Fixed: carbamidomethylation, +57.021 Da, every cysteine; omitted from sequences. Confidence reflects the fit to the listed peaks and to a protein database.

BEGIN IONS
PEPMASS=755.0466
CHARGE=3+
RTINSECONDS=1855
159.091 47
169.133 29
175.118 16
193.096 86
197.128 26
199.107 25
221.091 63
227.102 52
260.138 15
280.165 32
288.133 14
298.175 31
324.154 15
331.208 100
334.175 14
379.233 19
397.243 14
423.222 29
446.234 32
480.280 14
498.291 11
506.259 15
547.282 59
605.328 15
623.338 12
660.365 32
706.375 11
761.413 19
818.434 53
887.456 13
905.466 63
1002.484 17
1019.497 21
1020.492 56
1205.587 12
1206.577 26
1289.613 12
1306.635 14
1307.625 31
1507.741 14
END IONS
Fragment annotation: y1 at 175.118, y3 at 331.208, y4 at 446.234, y5 at 547.282, y6 at 660.365, y7 at 761.413, y8 at 818.434, y9 at 905.466, y10 at 1020.492, y11 at 1206.577, y12 at 1307.625, y14 at 1507.741, b2 at 221.091, b3 at 334.175, y9-18 at 887.456, y10-18 at 1002.484, y12-18 at 1289.613, a2 at 193.096, PV-28 internal at 169.133, PV internal at 197.128, PE-28 internal at 199.107, PE internal at 227.102, TW-28 internal at 260.138, PVT-18 internal at 280.165, TW internal at 288.133, PVT internal at 298.175, PEP internal at 324.154, PVTV internal at 397.243, PEPV internal at 423.222, PVTVT internal at 498.291, PEPVTV internal at 623.338, imm W at 159.091
Likeliest peptide: GYLPEPVTVTWN(deam)SGTLTN(deam)GVR
Confidence in the match: 75%
Runners-up: GYLPEPVTVTWNSGTLTN(deam)GVR at M+1, 15%
A deamidated peptide is hard to tell from a heavier isotope of the unmodified one.
Measured neutral mass: 2262.118 Da

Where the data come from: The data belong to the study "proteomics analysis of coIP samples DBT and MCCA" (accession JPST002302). Material from Mus musculus was analysed. Proteins were cut into peptides with trypsin. The instrument was Q Exactive, and the fragmentation method was HCD.